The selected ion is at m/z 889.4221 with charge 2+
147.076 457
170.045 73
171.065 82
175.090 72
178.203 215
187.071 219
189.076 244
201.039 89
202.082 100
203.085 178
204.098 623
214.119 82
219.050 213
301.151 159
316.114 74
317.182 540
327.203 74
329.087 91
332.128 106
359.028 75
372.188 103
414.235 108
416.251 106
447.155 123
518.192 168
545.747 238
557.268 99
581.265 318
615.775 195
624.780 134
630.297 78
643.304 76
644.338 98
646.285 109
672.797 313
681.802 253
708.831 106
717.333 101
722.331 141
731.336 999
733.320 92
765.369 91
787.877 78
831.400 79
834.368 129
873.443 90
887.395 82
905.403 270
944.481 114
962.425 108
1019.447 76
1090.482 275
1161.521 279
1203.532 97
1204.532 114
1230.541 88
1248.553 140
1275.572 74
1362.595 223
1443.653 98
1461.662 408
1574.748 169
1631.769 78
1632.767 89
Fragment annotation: y1 +Q at 147.076 | y2 +G at 204.098 | y3 +L at 317.182 | y4 +V at 416.251 | y10 at 873.443 | y11 +A at 944.481 | b2 +MA at 203.085 | b3 +E at 332.128 | b4 +D at 447.155 | b5 +A at 518.192 | b6 +K at 646.285 | b7 +S at 733.320 | b8 +T at 834.368 | b9 +A at 905.403 | b10 +G at 962.425 | b11 +G at 1019.447 | b12 +A at 1090.482 | b12++ at 545.747 | b13 +A at 1161.521 | b13++ at 581.265 | b14 +S at 1248.553 | b14++ at 624.780 | b15 +N at 1362.595 | b15++ at 681.802 | b16 +V at 1461.662 | b16++ at 731.336 | b17 +L at 1574.748 | b17++ at 787.877 | b18 +G at 1631.769 | y2-NH3 at 187.071 | b9-H2O at 887.395 | b14-H2O at 1230.541 | b14-H2O++ at 615.775 | b15-H2O++ at 672.797 | b16-H2O at 1443.653 | b16-H2O++ at 722.331 | a2 at 175.090 | int SN at 202.082 | int NV at 214.119 | int SNV at 301.151 | int AED at 316.114 | int NVL at 327.203 | int ASNV at 372.188 | int SNVL at 414.235 | b18 iso1 at 1632.767
Proposed sequence: MAEDAKSTAGGAASNVLGQ - very strong
Mods: none
Elemental formula: C71H120N22O29S
Theoretical neutral mass: 1776.8312 Da
Matched intensity: 81%
Bond coverage: 17 of 18
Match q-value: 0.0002
From protein: Uncharacterized protein (LOC112291085, A9RXR2)
Residues: 288-306
Precursor neutral mass: 1776.830 Da

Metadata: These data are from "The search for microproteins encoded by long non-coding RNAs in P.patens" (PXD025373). The sample was obtained from Physcomitrium patens. The peptides went into the measurement without being digested by a protease. Tandem mass spectra were obtained on Q Exactive HF by means of HCD fragmentation.